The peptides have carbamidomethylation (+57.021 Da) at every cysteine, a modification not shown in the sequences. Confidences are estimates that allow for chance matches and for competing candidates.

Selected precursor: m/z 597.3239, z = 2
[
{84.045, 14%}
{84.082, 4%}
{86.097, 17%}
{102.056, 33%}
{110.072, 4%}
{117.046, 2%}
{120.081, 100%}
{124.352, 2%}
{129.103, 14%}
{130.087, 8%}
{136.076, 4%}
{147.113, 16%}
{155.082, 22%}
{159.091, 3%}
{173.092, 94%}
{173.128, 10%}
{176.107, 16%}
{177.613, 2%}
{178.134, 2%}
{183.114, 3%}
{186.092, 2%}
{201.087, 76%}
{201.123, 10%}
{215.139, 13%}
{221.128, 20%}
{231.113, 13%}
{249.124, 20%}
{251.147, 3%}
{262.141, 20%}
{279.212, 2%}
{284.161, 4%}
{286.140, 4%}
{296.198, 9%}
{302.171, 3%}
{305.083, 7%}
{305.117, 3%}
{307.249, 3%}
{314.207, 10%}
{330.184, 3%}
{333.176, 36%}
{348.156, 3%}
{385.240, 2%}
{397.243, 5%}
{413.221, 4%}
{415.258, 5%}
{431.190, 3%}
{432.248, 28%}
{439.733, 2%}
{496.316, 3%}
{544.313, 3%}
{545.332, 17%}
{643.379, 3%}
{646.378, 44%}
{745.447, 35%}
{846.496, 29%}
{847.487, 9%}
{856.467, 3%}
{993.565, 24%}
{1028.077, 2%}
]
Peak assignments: F immonium 120.081, a(2) 173.092, b(2) 201.087, y(6) 646.378, y(3) 333.176, y(7) 745.447, E immonium 102.056, y(8) 846.496, y(4) 432.248, y(9) 993.565, internal FT 249.124, y(2) 262.141, internal FT-CO 221.128, y(5) 545.332, L/I immonium 86.097, y(1) 147.113, E-H2O immonium 84.045, y(1)-H2O 129.103, internal TL 215.139, internal FT-H2O 231.113, internal VTL 314.207, internal TV-CO 173.128, internal TV 201.123, internal VTL-H2O 296.198, y(1)-NH3 130.087, internal TVTL 415.258, K-NH3 immonium 84.082, internal VAD 286.140, internal TVT-H2O 284.161, b(3) 348.156, b(4)-H2O 431.190, internal TV-H2O 183.114, internal TVT 302.171
Matches:
1. AEFTVTLVADK, probability 99%
Intensity explained: 86% | Bond coverage: 9 of 10 | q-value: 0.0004 | From protein: Aminopeptidase (SMACR_00380, A0A8S8ZP02) | Protein positions: 261-271 | Protein's organism: Sordaria macrospora | Neutral mass: 1192.633 Da

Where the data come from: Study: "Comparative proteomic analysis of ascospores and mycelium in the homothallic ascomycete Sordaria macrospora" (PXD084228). Sample species: Sordaria macrospora. Sample details: genotype: wild type; medium: SWG medium. The protease here was trypsin. Instrument = Q Exactive HF; fragmentation = HCD.